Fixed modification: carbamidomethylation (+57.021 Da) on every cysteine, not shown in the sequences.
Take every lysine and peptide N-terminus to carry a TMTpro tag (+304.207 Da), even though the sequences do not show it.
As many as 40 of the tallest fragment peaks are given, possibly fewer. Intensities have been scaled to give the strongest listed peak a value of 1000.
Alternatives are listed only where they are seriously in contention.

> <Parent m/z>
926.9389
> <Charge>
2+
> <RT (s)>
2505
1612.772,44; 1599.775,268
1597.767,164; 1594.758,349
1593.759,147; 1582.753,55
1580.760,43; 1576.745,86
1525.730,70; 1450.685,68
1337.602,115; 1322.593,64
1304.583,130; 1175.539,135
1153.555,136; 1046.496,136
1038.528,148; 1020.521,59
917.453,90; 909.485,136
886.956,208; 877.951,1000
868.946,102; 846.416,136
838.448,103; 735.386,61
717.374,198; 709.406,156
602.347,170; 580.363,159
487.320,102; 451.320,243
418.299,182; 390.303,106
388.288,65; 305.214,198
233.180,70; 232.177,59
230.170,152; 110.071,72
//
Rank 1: IS[+79.9663]DDEAEEEK
Certainty: 99%
Elemental formula: C62[13C]14H124N13[15N]4O33P; Precursor error: -0.2 ppm; Intensity explained: 64%; Bond coverage: 8 of 9; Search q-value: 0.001
Ion assignments: 877.95 (precursor-H3PO4++), 451.32 (y1+), 717.37 (b4-H3PO4+), 305.21 (intact tag), 418.30 (b1+), 602.35 (b3-H3PO4+), 580.36 (y2+), 709.41 (y3+), 1038.53 (y6+), 1046.50 (b7-H3PO4+), 846.42 (b5-H3PO4+), 909.49 (y5+), 1153.56 (y7+), 1175.54 (b8-H3PO4+), 1304.58 (b9-H3PO4+), 1337.60 (y9-H3PO4+), 390.30 (a1+), 838.45 (y4+), 487.32 (b2-H3PO4+), 917.45 (b6-H3PO4+), 1020.52 (y6-H2O+)

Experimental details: Derived from Homo sapiens. Proteolytic enzyme: trypsin. The instrument was Orbitrap Exploris 480, and the fragmentation method was HCD.